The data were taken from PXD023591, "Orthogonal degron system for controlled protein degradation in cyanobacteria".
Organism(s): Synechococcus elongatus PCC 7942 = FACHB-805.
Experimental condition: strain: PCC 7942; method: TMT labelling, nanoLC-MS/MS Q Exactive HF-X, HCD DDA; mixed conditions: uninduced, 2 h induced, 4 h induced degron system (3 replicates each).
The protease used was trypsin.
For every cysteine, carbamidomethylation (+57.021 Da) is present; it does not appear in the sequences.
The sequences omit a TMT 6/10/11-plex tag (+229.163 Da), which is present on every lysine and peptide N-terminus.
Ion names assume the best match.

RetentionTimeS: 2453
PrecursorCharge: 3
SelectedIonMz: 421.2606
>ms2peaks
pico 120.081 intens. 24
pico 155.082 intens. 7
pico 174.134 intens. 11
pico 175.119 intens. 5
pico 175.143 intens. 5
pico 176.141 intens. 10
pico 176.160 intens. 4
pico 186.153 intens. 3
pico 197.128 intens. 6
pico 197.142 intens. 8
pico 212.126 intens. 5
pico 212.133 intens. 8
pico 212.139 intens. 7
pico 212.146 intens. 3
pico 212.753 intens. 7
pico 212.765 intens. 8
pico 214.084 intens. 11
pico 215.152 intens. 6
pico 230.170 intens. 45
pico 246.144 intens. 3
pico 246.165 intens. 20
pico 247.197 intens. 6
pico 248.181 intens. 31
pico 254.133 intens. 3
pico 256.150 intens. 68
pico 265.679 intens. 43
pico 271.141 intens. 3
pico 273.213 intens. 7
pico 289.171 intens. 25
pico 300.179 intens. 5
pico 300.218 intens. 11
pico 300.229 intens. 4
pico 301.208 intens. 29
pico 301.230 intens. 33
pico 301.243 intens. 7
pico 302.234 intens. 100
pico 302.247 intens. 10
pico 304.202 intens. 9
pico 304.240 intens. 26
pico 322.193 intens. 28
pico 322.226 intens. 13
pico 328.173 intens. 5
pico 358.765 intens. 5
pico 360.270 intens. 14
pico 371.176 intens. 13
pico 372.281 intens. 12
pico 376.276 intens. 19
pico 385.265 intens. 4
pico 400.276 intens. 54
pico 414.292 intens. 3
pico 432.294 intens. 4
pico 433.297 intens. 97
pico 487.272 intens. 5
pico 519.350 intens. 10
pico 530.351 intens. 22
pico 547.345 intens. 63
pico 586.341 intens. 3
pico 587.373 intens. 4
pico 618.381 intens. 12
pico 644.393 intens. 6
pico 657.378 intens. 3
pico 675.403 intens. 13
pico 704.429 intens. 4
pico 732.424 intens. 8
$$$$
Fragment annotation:
376.276,y1
433.297,y2
530.351,y3
265.679,y3 2+
587.373,y4
644.393,y5
301.208,b1
400.276,b2
547.345,b3
618.381,b4
675.403,b5
732.424,b6
273.213,a1
372.281,a2
519.350,a3
704.429,a6
155.082,internal-GP
120.081,immonium F
230.170,intact tag
Assignment: AVFAGGPGK
Conf.: high
PTMs: only the fixed ones
Monoisotopic mass: 1260.7596 Da
Matched intensity: 46%
Bond coverage: 8 of 8
Protein: Phycobilisome rod-core linker polypeptide (Synpcc7942_2030, Q31LK9)
Precursor neutral mass: 1260.760 Da